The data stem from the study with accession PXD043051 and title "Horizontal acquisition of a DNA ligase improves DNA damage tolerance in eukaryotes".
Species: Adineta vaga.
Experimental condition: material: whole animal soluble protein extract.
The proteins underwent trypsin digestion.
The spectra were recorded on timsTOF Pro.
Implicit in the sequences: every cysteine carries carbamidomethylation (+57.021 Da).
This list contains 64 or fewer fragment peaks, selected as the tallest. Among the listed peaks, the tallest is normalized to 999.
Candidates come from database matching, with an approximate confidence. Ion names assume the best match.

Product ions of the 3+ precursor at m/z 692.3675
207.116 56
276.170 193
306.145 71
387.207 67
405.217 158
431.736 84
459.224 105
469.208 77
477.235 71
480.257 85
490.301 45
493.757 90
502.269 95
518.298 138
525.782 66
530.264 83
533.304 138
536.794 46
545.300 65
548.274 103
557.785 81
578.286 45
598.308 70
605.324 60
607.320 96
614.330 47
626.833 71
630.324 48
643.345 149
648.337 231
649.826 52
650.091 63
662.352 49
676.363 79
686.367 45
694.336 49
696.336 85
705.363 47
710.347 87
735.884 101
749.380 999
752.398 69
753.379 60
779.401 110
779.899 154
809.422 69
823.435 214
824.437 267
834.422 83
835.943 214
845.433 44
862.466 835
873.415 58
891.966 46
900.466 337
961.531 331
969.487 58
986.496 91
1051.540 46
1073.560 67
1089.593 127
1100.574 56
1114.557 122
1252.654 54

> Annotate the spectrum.
533.30 y4; 648.34 y5 +D; 749.38 y6 +T; 862.47 y7 +L; 431.74 y7^2; 961.53 y8 +V; 1089.59 y9 +Q; 545.30 y9^2; 1252.65 y10 +Y; 626.83 y10^2; 662.35 y11^2 +A; 735.88 y12^2 +F; 779.40 y13^2 +S; 835.94 y14^2 +I; 900.47 y15^2 +E; 643.35 y16^3 +K; 276.17 b2 +FK; 405.22 b3 +E; 518.30 b4 +I; 605.32 b5 +S; 752.40 b6 +F; 823.44 b7 +A; 986.50 b8 +Y; 493.76 b8^2; 1114.56 b9 +Q; 557.79 b9^2; 607.32 b10^2 +V; 630.32 y5-18; 845.43 y7-17; 536.79 y9-17^2; 387.21 b3-18; 969.49 b8-17; 598.31 b10-18^2; 490.30 a4; 686.37 precursor-18^3; 306.15 int SFA; 469.21 int SFAY; 477.24 int EISF; 779.90 y13^2 isotope

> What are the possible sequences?
FKEISFAYQVLTDETKR
Reliability: 99%
Also possible: -